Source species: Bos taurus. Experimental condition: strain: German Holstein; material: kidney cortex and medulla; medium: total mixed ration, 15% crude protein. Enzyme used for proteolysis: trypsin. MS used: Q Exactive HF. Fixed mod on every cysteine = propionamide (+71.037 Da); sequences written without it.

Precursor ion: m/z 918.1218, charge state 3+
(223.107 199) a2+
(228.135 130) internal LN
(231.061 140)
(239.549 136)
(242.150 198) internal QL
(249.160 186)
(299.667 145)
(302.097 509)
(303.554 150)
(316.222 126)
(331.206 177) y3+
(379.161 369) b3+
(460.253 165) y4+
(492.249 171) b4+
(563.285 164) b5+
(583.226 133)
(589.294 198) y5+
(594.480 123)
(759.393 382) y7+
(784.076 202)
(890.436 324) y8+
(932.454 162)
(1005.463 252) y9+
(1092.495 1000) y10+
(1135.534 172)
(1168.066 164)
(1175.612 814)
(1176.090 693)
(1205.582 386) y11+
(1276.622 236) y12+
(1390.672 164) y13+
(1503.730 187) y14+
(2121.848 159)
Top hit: SYQLAGGDWTGLLNALSDMGLEEGVR
Reliability: good
Mods: none; Precursor mass error: +9.5 ppm; Matched intensity: 54%; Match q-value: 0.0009; Precursor neutral mass: 2751.344 Da; Order taken from the database: S1-Q3, G6-L12, G20-L21, G24-R26